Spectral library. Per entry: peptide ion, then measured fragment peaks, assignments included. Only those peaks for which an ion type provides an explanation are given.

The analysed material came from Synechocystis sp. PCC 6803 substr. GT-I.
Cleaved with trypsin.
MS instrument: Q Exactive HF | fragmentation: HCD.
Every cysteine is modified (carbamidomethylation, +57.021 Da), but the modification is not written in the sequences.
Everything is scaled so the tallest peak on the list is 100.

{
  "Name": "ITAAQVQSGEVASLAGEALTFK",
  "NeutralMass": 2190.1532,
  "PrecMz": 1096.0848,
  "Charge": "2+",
  "msms": [[173.092, 8, "internal TA"], [187.145, 6, "a2"], [197.129, 15, "b2-H2O"], [200.103, 22, "internal AQ"], [215.139, 11, "b2"], [228.134, 13, "internal QV"], [244.129, 10, "internal TAA"], [268.166, 37, "b3-H2O"], [271.140, 30, "internal AAQ"], [286.176, 20, "b3"], [294.181, 17, "y2"], [299.172, 10, "internal AQV"], [329.219, 11, "a4"], [356.193, 9, "internal QVQ"], [357.213, 29, "b4"], [370.208, 16, "internal AAQV"], [372.188, 32, "internal TAAQ"], [395.229, 31, "y3"], [457.278, 6, "a5"], [467.262, 11, "b5-H2O"], [468.243, 9, "b5-NH3"], [485.272, 43, "b5"], [508.313, 17, "y4"], [556.346, 10, "a6"], [566.330, 15, "b6-H2O"], [567.314, 8, "b6-NH3"], [579.351, 29, "y5"], [584.340, 42, "b6"], [694.388, 5, "b7-H2O"], [708.395, 9, "y6"], [712.400, 14, "b7"], [765.415, 48, "y7"], [781.427, 5, "b8-H2O"], [799.427, 8, "b8"], [836.452, 46, "y8"], [949.537, 22, "y9"], [985.495, 12, "b10"], [1036.568, 57, "y10"], [1084.566, 7, "b11"], [1107.606, 73, "y11"], [1155.600, 5, "b12"], [1206.675, 44, "y12"], [1335.717, 18, "y13"], [1392.739, 70, "y14"], [1461.757, 8, "y15-H2O"], [1479.770, 100, "y15"], [1589.819, 18, "y16-H2O"], [1590.807, 57, "y16-NH3"], [1607.830, 93, "y16"], [1706.898, 58, "y17"], [1817.943, 7, "y18-NH3"], [1834.957, 11, "y18"]]
}
Match probability: 0.99

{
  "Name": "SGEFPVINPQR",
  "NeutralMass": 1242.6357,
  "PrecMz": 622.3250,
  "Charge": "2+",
  "msms": [[86.097, 24, "L/I immonium"], [101.071, 3, "Q immonium"], [102.055, 14, "E immonium"], [117.066, 3, "a2"], [120.081, 13, "F immonium"], [145.061, 22, "b2"], [169.134, 11, "internal PV-CO"], [175.119, 7, "y1"], [185.165, 19, "internal VI-CO"], [187.071, 4, "internal GE"], [197.129, 12, "internal PV"], [213.160, 10, "internal VI"], [226.119, 7, "internal PQ"], [246.108, 6, "a3"], [249.124, 3, "internal EF-CO"], [256.093, 3, "b3-H2O"], [274.103, 58, "b3"], [277.118, 9, "internal EF"], [325.187, 3, "internal INP"], [334.140, 2, "internal GEF"], [383.203, 3, "y3-NH3"], [393.177, 4, "a4"], [400.230, 12, "y3"], [412.243, 27, "y7^2"], [421.171, 6, "b4"], [485.777, 7, "y8^2"], [514.272, 17, "y4"], [627.357, 21, "y5"], [726.425, 13, "y6"], [806.452, 3, "y7-NH3"], [823.478, 100, "y7"], [970.547, 8, "y8"]]
}
Match probability: 0.99

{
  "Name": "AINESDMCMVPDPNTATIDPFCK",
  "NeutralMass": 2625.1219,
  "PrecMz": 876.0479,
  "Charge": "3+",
  "msms": [[185.092, 8, "internal PD-CO"], [185.128, 9, "b2"], [212.103, 16, "internal PN"], [213.087, 25, "internal PD"], [244.093, 11, "internal NE"], [292.078, 9, "internal MC"], [295.140, 9, "internal PNT-H2O"], [299.171, 7, "b3"], [307.144, 22, "y2"], [313.150, 11, "internal PNT"], [384.187, 7, "internal PNTA"], [391.147, 6, "internal CMV"], [405.160, 5, "internal PFC"], [424.183, 8, "internal PDPN"], [428.213, 5, "b4"], [446.151, 6, "internal NESD"], [454.211, 5, "y3"], [467.224, 4, "y8-H2O^2"], [525.231, 7, "internal PDPNT"], [551.265, 100, "y4"], [596.266, 5, "internal PDPNTA"], [623.300, 17, "y11-H2O^2"], [623.798, 17, "y11-NH3^2"], [630.273, 8, "b6"], [632.306, 30, "y11^2"], [666.292, 23, "y5"], [729.342, 6, "y13-H2O^2"], [729.837, 6, "y13-NH3^2"], [730.337, 6, "y13-NH3^2 iso1"], [738.346, 21, "y13^2"], [761.311, 10, "b7"], [779.377, 15, "y6"], [787.879, 7, "y14^2"], [880.423, 35, "y7"], [904.319, 6, "b8-NH3"], [921.346, 19, "b8"], [951.461, 30, "y8"], [1034.498, 6, "y9-H2O"], [1035.361, 5, "b9-NH3"], [1052.384, 11, "b9"], [1052.509, 19, "y9"], [1151.451, 9, "b10"], [1166.553, 8, "y10"], [1245.594, 7, "y11-H2O"], [1246.585, 10, "y11-NH3"], [1263.603, 36, "y11"], [1378.628, 5, "y12"], [1457.674, 9, "y13-H2O"], [1458.668, 10, "y13-NH3"], [1475.683, 39, "y13"]]
}
Match probability: 0.99